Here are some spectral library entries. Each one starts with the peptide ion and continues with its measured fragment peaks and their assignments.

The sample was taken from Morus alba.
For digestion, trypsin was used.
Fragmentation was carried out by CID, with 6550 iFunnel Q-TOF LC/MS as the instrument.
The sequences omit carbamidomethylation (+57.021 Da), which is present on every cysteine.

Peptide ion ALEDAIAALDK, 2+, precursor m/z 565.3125
'86.095','100' (immonium L/I)
'102.052','9'
'112.085','7'
'131.115','22'
'147.112','6' (y1)
'157.132','40' (a2)
'175.119','7'
'185.126','77' (b2)
'185.161','6'
'187.069','7' (internal DA)
'195.108','8'
'199.178','18'
'211.137','7'
'214.150','7'
'225.120','10'
'227.174','18'
'242.148','8'
'243.155','6'
'244.198','6'
'258.157','7'
'262.139','9' (y2)
'299.166','10'
'300.152','6' (internal DAI)
'314.170','12' (b3)
'341.214','7'
'361.175','8'
'365.166','7'
'411.183','11' (b4-H2O)
'412.259','14'
'412.735','7'
'446.256','11' (y4)
'448.205','6'
'457.243','7'
'464.239','6' (y9-H2O 2+)
'472.194','6'
'472.239','7' (a5)
'473.244','16' (y9 2+)
'479.736','14'
'500.227','16' (b5)
'502.944','9'
'507.206','10'
'517.299','22' (y5)
'546.211','10'
'553.191','8'
'556.821','8'
'557.285','7'
'589.332','6'
'590.347','6'
'604.302','8'
'613.323','7' (b6)
'630.374','17' (y6)
'631.364','7'
'653.346','7'
'657.977','7'
'660.380','7'
'669.303','6'
'701.424','9' (y7)
'702.417','7'
'708.853','7'
'710.362','8'
'816.434','17' (y8)
'887.503','12'
'903.457','9'
'945.484','35' (y9)
Confidence in the match: confident, 99%

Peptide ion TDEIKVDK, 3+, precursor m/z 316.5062
'56.049','23'
'71.048','20'
'74.060','71' (y1 2+)
'84.044','49' (immonium E-H2O)
'84.082','16'
'86.096','87' (immonium L/I)
'87.102','10'
'88.035','8'
'102.056','16'
'120.080','12'
'129.063','12'
'129.102','18' (y1-H2O)
'147.074','13'
'147.112','22' (y1)
'158.132','9'
'172.109','15'
'181.059','10'
'185.163','11'
'189.086','12' (a2)
'205.096','8'
'217.079','42' (b2)
'231.054','9'
'236.636','13' (y4-NH3 2+)
'239.153','8'
'245.151','26' (y4 2+)
'246.080','10'
'255.642','9'
'270.863','10'
'271.207','14'
'272.123','7'
'284.824','12'
'288.104','8'
'288.205','12'
'295.162','14'
'295.597','16'
'295.829','11'
'299.211','8'
'301.695','48' (y5 2+)
'304.823','12'
'306.449','15'
'306.705','12'
'307.117','11'
'307.720','14'
'310.506','33' (precursor-H2O 3+)
'310.833','12' (precursor-NH3 3+)
'319.169','8'
'340.146','12'
'346.123','9' (b3)
'357.208','12' (y6-H2O 2+)
'357.715','10'
'360.704','7'
'361.214','24'
'365.189','8'
'366.217','16' (y6 2+)
'366.715','19'
'415.231','14'
'418.245','11'
'419.243','9'
'423.732','100' (y7 2+)
'472.267','8' (y4-NH3)
'475.261','10'
'531.320','12'
'700.339','7'
'718.385','7'
Confidence in the match: confident, 99%

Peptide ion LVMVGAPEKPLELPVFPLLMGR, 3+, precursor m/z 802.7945
'70.064','36' (immonium P)
'72.079','19' (immonium V)
'81.046','19'
'86.096','100' (immonium L/I)
'91.052','16'
'165.097','17'
'169.134','62'
'185.164','33' (a2)
'197.125','30'
'203.125','15'
'213.159','95' (b2)
'215.136','14'
'227.101','21' (internal PE)
'227.133','18'
'231.115','36' (internal VM)
'288.132','34'
'337.195','17'
'343.701','22' (y6 2+)
'344.199','53' (b3)
'355.197','44' (internal PEK)
'415.270','20' (a4)
'417.237','34' (y7 2+)
'418.244','34'
'443.259','22' (b4)
'463.254','15' (b9 2+)
'476.274','25' (y4)
'500.286','24' (b5)
'515.302','34' (y9 2+)
'565.326','19'
'571.320','25' (b6)
'571.834','19' (y10 2+)
'572.344','23'
'573.330','13'
'583.805','21'
'616.328','16'
'633.012','16'
'640.119','17'
'644.776','16'
'686.401','83' (y6)
'690.390','14'
'794.613','13'
'798.572','14'
'807.464','42'
'833.474','20' (y7)
'837.970','14'
'848.939','20'
'875.444','16'
'918.522','42' (y16 2+)
'919.548','23'
'932.531','14' (y8)
'936.511','15'
'945.553','15'
'954.542','20'
'982.546','25' (y18 2+)
'983.057','48'
'1008.549','14'
'1029.585','78' (y9)
'1032.584','35'
'1041.567','13'
'1053.544','18'
'1097.584','24' (y20 2+)
'1098.101','37'
'1142.562','23'
'1264.690','22' (b12)
Confidence in the match: confident, 99%

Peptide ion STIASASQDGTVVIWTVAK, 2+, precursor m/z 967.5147
'86.094','34' (immonium L/I)
'101.104','26'
'204.081','19'
'210.088','35'
'218.147','100' (y2)
'282.181','35'
'284.158','50' (b3-H2O)
'284.255','26'
'302.167','37' (b3)
'317.218','23' (y3)
'347.147','21'
'373.209','60' (b4)
'382.167','18'
'394.206','21'
'397.201','18'
'418.195','18'
'418.254','46'
'419.252','23'
'430.236','27'
'442.235','39' (b5-H2O)
'460.246','21' (b5)
'482.272','20'
'487.256','21'
'495.255','19'
'503.281','49' (a6)
'513.265','73' (b6-H2O)
'514.281','28'
'531.274','38' (b6)
'600.293','24' (b7-H2O)
'604.341','69' (y5)
'618.308','24' (b7)
'658.859','34' (y12 2+)
'684.868','23'
'717.428','33' (y6)
'746.370','34' (b8)
'772.398','43' (y15-H2O 2+)
'816.927','26' (y16 2+)
'834.399','20'
'844.063','22'
'845.349','24'
'861.373','24'
'873.479','28' (y17 2+)
'899.459','36'
'917.902','18'
'918.893','21'
'919.416','22'
'922.835','20'
'923.976','33'
'935.887','18'
'944.483','32'
'958.489','80'
'959.018','45' (precursor-NH3 2+)
'1016.603','34' (y9)
'1073.630','29' (y10)
'1074.613','19'
'1145.293','17'
'1188.669','38' (y11)
'1234.461','17'
'1316.715','67' (y12)
'1330.701','26' (b14)
'1403.746','34' (y13)
'1474.791','37' (y14)
'1544.800','18' (y15-NH3)
'1562.811','38'
Confidence in the match: confident, 99%